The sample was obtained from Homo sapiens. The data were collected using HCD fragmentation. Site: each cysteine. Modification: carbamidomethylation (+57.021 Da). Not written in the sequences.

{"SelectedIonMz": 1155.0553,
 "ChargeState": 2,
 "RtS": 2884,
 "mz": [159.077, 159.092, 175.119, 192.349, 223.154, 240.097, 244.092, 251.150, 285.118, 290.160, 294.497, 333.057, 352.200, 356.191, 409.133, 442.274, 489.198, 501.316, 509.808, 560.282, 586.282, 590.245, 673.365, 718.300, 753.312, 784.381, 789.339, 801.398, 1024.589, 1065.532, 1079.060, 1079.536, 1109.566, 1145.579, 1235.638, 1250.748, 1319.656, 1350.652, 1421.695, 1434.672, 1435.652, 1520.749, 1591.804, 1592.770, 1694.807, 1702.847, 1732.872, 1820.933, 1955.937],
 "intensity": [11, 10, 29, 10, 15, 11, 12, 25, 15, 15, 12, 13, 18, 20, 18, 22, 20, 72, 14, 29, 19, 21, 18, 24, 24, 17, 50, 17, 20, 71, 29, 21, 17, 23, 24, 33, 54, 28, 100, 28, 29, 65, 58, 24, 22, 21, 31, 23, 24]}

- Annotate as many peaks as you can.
  356.191,y3
560.282,y5
673.365,y6
1065.532,y9
1235.638,y11
1350.652,y12
1421.695,y13
1520.749,y14
1591.804,y15
1820.933,y17
489.198,b6
590.245,b7
718.300,b8
789.339,b9
1702.847,y16-17
285.118,b4-18
159.077,SA internal

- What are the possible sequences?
  SGSAADTQAVADAVTYQLGFHSI
Confidence: 0.99

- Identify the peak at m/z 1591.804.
  At m/z 1591.804: y15, corresponding to the last 15 residues (AVADAVTYQLGFHSI), charge 1+.

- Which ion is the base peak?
  At m/z 1421.695 the ion is y13, which denotes the last 13 residues (ADAVTYQLGFHSI), charge 1+.

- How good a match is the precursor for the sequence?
  The mass error is -0.5 ppm, as the calculated m/z is 1155.0559.